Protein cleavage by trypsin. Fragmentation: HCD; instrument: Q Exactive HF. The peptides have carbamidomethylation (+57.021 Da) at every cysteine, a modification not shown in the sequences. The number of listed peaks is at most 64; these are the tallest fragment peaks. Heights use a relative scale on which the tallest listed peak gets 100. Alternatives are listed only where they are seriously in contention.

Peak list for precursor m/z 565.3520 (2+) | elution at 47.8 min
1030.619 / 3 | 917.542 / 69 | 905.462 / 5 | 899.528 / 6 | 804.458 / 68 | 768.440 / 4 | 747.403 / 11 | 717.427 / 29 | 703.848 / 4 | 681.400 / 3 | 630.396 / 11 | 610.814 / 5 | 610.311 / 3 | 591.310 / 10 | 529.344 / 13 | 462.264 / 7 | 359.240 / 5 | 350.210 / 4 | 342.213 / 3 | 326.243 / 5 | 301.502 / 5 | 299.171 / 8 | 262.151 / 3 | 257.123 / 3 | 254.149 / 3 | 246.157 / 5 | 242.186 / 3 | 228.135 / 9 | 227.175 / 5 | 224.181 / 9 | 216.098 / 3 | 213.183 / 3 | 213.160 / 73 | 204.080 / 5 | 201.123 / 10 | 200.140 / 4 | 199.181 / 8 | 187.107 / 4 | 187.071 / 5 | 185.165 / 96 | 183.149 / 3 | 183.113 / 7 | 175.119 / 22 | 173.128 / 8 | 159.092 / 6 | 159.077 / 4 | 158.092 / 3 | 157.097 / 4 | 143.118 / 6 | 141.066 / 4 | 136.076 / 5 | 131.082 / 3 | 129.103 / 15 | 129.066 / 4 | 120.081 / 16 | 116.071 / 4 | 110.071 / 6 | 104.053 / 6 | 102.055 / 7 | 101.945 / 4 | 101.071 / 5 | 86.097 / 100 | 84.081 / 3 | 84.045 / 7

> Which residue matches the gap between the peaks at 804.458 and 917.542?
For a gap of 113.084, the match is leucine or isoleucine (L/I), with residue mass 113.084.

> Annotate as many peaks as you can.
175.119 y1 | 246.157 y2 | 359.240 y3 | 529.344 y5 | 630.396 y6 | 717.427 y7 | 804.458 y8 | 917.542 y9 | 1030.619 y10 | 213.160 b2 | 326.243 b3 | 158.092 y1-NH3 | 342.213 y3-NH3 | 350.210 y7-H2O(2+) | 899.528 y9-H2O | 185.165 a2 | 131.082 internal TG-CO | 141.066 internal TG-H2O | 159.077 internal TG | 173.128 internal LS-CO | 183.113 internal LS-H2O | 199.181 internal LL-CO | 201.123 internal LS | 227.175 internal LL | 86.097 imm(L/I)

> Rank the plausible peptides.
VLLSSTGLLAR
Probability correct: 99%
Other contenders: none found

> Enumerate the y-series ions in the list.
y1, y2, y3, y5, y6, y7, y8, y9 and y10.